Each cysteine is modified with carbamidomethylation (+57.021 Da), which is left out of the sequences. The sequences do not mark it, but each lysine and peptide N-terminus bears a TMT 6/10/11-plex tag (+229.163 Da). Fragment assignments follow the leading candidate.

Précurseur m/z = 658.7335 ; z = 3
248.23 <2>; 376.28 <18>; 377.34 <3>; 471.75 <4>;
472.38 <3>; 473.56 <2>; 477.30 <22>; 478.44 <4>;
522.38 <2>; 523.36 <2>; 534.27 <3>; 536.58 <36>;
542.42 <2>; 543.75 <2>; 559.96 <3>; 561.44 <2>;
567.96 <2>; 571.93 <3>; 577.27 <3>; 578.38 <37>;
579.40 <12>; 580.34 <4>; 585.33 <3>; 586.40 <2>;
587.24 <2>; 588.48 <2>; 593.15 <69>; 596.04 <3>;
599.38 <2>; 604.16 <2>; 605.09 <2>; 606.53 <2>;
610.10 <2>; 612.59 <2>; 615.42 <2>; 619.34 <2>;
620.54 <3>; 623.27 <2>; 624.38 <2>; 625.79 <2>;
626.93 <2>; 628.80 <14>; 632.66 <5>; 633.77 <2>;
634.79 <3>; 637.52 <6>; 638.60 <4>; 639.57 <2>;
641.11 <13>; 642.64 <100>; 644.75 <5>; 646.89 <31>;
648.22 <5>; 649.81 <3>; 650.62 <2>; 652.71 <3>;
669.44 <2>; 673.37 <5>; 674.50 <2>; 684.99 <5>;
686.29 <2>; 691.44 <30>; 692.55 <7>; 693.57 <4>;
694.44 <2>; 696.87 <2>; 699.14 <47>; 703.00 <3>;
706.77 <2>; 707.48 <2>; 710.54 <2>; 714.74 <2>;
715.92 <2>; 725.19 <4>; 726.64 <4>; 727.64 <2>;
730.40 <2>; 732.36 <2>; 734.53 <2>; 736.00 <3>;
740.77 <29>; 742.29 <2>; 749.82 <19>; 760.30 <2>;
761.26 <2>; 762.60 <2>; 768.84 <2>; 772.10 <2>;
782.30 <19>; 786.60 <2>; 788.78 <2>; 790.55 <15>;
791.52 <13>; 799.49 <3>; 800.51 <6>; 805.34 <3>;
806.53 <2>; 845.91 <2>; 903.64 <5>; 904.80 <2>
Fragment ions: y1+ at 376.28, y2+ at 477.30, y3+ at 578.38, y4+ at 691.44, y5+ at 790.55, y6+ at 903.64, y8++ at 585.33, b6++ at 536.58, b7++ at 593.15, b8++ at 642.64, b9++ at 699.14, b10++ at 749.82, b3-H2O+ at 624.38, y1+ isotope at 377.34, y2+ isotope at 478.44, y3+ isotope at 579.40, y4+ isotope at 692.55, y6+ isotope at 904.80
Best hit: WLLYHELVLTTK
Reliability: 0.99
Theoretical neutral mass: 1973.1756 Da
Mass error: +1.6 ppm
From protein: Pre-mRNA-splicing factor ATP-dependent RNA helicase DHX16 (DHX16, O60231)
Position in protein: 983-994
Precursor neutral mass: 1973.179 Da
Residues whose order the peaks leave open: W1-Y4, H5-E6

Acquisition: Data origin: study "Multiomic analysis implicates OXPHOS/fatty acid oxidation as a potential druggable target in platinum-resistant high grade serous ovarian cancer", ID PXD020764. This one is from Homo sapiens. The sample: material: cells; health: high grade serous ovarian cancer; extract: acetyl-lysine peptide enrichment (acetylome); multiplexed conditions: cell line pairs (platinum-sensitive and resistant), carboplatin 8 h, 24 h or vehicle, plus bridge channel. enzyme=trypsin. Data were collected with CID fragmentation on Orbitrap Fusion. Expect fragment mass errors of up to 0.5 m/z.